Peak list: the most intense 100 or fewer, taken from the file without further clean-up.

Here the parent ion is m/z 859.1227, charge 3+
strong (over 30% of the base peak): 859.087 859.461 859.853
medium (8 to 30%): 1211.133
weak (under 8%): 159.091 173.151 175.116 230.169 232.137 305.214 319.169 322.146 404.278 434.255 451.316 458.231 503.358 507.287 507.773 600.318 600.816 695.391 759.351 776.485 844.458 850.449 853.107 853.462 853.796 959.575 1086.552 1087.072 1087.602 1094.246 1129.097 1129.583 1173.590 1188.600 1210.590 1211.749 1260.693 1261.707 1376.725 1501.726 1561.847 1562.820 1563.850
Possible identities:
* [TMTpro]-VVTATLWGEDADK[TMTpro]FDGSR	90%
Mods: a TMTpro tag on the N-terminus and a TMTpro tag on K13
Calculated monoisotopic mass: 2574.3575 Da
Precursor mass error: -4.4 ppm
Explained intensity: 12%
Backbone bonds with an ion: 7 of 17
Protein's organism: Homo sapiens
Labelled peaks: y1 +R at 175.116 | y3 +GS at 319.169 | y6(2+) +K[TMTpro]FD at 507.287 | y8(2+) +AD at 600.318 | y17(2+) at 1086.552 | b1 +[TMTpro]-V at 404.278 | b2 +V at 503.358 | b5 +TAT at 776.485 | b10 at 1376.725 | b12 +AD at 1562.820 | b15(2+) +K[TMTpro]FD at 1129.097 | parent-H2O(3+) at 853.107 | parent-NH3(3+) at 853.462 | imm. W at 159.091 | tag ion at 305.214 | y8(2+) 13C at 600.816 | parent-NH3(3+) 13C at 853.796

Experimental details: Species in the dataset: Homo sapiens and Bos taurus. Sample details: strain: Expi293; material: cell line tryptic peptides; treatment: Tris quench. The proteins underwent trypsin digestion. MS2 spectra: HCD, acquired on Orbitrap Ascend.